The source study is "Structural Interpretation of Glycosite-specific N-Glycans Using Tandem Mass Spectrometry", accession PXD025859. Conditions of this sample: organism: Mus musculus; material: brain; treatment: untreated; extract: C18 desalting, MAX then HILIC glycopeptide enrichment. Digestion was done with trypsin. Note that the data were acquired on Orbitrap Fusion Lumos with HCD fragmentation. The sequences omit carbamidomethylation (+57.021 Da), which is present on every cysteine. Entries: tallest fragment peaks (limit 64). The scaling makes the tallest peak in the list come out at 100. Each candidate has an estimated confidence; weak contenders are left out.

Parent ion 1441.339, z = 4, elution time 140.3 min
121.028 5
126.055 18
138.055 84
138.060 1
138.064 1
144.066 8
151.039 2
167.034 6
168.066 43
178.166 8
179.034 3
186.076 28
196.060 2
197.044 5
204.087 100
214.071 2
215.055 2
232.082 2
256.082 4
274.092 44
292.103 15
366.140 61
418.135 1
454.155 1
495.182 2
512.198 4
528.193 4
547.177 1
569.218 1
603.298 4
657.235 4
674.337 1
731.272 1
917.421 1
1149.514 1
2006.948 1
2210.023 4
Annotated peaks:
603.298,y(5)
674.337,y(6) +A
917.421,y(8) +NE
1149.514,y(10) +TM
138.055,ox HexNAc fragment
144.066,ox HexNAc fragment
168.066,ox HexNAc-2H2O
186.076,ox HexNAc-H2O
204.087,ox HexNAc
274.092,ox NeuAc-H2O
292.103,ox NeuAc
366.140,ox HexHexNAc
512.198,ox HexHexNAcFuc
528.193,ox Hex2HexNAc
657.235,ox HexHexNAcNeuAc
2006.948,Y0
2210.023,Y1
Interpretation: AVISMLNETMNEAPEETK with an N-glycan of about 3754 Da, composition not settled, taking the precursor as the M+1 isotope peak (prob. 90%)